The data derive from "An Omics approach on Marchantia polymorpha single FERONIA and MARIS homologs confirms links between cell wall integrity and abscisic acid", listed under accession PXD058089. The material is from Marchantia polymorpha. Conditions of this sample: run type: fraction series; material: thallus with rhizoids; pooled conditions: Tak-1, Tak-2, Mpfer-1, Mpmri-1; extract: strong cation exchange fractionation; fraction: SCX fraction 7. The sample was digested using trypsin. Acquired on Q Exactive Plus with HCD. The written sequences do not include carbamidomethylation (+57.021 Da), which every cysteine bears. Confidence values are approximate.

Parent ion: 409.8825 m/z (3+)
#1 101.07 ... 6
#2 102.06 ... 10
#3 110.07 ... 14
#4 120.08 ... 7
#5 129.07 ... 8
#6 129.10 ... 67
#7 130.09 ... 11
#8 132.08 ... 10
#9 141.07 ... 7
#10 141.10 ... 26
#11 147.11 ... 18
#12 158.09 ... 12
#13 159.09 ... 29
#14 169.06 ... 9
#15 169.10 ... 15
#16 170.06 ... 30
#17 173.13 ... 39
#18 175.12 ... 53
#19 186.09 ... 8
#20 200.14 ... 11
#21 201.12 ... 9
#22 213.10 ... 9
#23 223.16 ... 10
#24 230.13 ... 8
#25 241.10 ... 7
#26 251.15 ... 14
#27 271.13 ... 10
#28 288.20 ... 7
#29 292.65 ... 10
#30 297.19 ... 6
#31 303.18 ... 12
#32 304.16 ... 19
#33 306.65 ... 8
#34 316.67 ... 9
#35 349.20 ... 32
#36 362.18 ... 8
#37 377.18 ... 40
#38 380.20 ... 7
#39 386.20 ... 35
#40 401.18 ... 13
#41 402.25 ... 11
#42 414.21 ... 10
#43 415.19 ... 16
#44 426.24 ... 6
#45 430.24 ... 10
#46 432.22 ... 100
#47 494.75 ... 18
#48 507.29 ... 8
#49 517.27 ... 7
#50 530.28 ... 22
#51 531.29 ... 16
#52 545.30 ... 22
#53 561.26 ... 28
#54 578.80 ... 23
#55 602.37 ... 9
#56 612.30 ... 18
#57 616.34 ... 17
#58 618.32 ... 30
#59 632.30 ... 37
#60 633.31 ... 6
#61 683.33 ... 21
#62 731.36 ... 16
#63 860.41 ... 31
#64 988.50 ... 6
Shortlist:
1) APAKEDAIQER - 0.99
Modified residues: none | Cleavages seen: 10 of 10 | Residues the ladder does not order: none
Ion assignments:
#1 101.07 ... 6 (imm Q)
#2 102.06 ... 10 (imm E)
#3 110.07 ... 14 (unassigned)
#4 120.08 ... 7 (unassigned)
#5 129.07 ... 8 (unassigned)
#6 129.10 ... 67 (unassigned)
#7 130.09 ... 11 (unassigned)
#8 132.08 ... 10 (unassigned)
#9 141.07 ... 7 (unassigned)
#10 141.10 ... 26 (a(2))
#11 147.11 ... 18 (unassigned)
#12 158.09 ... 12 (y(1)-NH3)
#13 159.09 ... 29 (unassigned)
#14 169.06 ... 9 (unassigned)
#15 169.10 ... 15 (b(2))
#16 170.06 ... 30 (unassigned)
#17 173.13 ... 39 (unassigned)
#18 175.12 ... 53 (y(1))
#19 186.09 ... 8 (unassigned)
#20 200.14 ... 11 (unassigned)
#21 201.12 ... 9 (unassigned)
#22 213.10 ... 9 (unassigned)
#23 223.16 ... 10 (unassigned)
#24 230.13 ... 8 (unassigned)
#25 241.10 ... 7 (unassigned)
#26 251.15 ... 14 (unassigned)
#27 271.13 ... 10 (unassigned)
#28 288.20 ... 7 (unassigned)
#29 292.65 ... 10 (unassigned)
#30 297.19 ... 6 (int. PAK)
#31 303.18 ... 12 (unassigned)
#32 304.16 ... 19 (y(2))
#33 306.65 ... 8 (b(6)^2)
#34 316.67 ... 9 (unassigned)
#35 349.20 ... 32 (unassigned)
#36 362.18 ... 8 (unassigned)
#37 377.18 ... 40 (unassigned)
#38 380.20 ... 7 (unassigned)
#39 386.20 ... 35 (y(10)^3)
#40 401.18 ... 13 (unassigned)
#41 402.25 ... 11 (unassigned)
#42 414.21 ... 10 (y(3)-H2O)
#43 415.19 ... 16 (y(3)-NH3)
#44 426.24 ... 6 (int. PAKE)
#45 430.24 ... 10 (unassigned)
#46 432.22 ... 100 (y(3))
#47 494.75 ... 18 (y(8)^2)
#48 507.29 ... 8 (unassigned)
#49 517.27 ... 7 (unassigned)
#50 530.28 ... 22 (y(9)^2)
#51 531.29 ... 16 (unassigned)
#52 545.30 ... 22 (y(4))
#53 561.26 ... 28 (unassigned)
#54 578.80 ... 23 (y(10)^2)
#55 602.37 ... 9 (unassigned)
#56 612.30 ... 18 (b(6))
#57 616.34 ... 17 (y(5))
#58 618.32 ... 30 (unassigned)
#59 632.30 ... 37 (unassigned)
#60 633.31 ... 6 (unassigned)
#61 683.33 ... 21 (b(7))
#62 731.36 ... 16 (y(6))
#63 860.41 ... 31 (y(7))
#64 988.50 ... 6 (y(8))